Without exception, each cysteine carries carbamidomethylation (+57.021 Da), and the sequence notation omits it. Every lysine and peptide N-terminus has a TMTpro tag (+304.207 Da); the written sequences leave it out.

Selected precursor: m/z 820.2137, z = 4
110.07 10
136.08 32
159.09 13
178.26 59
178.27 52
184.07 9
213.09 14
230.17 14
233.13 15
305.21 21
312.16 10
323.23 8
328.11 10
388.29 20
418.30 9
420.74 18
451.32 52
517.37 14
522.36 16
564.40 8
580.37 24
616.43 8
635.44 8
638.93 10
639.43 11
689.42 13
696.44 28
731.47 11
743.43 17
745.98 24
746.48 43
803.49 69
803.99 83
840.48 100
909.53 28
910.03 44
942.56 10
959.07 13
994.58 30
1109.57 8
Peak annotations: 840.48 = y4, 803.99 = b9++ isotope, 803.49 = b9++, 451.32 = y1, 910.03 = b11++ isotope, 746.48 = b8++ isotope, 136.08 = Imm-Y, 994.58 = b13++, 696.44 = b7++, 909.53 = b11++, 745.98 = b8++, 580.37 = y2, 305.21 = whole tag, 420.74 = y4++, 743.43 = y3, 517.37 = b2, 213.09 = int(DP), 959.07 = b12++, 639.43 = b6++ isotope, 731.47 = b4, 638.93 = b6++, 328.11 = int(DPD), 312.16 = int(VDP), 418.30 = b1, 616.43 = b3
Candidate: LVVDLKDVDPDVAYSSIPYEK
Match probability: 99%
Modified residues: only the fixed ones; Molecular formula: C132[13C]21H244N26[15N]6O45; Precursor error: -1.8 ppm; Intensity explained: 73%; Bond coverage: 15 of 20; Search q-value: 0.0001; Protein match: Leukotriene A-4 hydrolase (Lta4h, P24527); Protein positions: 366-386; Measured neutral mass: 3276.826 Da; Residues whose order the peaks leave open: L5-K6, P10-D11, Y14-I17

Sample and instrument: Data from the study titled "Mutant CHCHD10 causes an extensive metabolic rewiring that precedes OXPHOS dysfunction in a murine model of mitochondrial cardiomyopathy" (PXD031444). In terms of species, the sample is from Mus musculus. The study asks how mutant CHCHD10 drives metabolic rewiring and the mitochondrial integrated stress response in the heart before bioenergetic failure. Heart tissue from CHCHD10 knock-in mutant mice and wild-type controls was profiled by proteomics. The proteins were cleaved with trypsin. Setup: Orbitrap Fusion Lumos, HCD.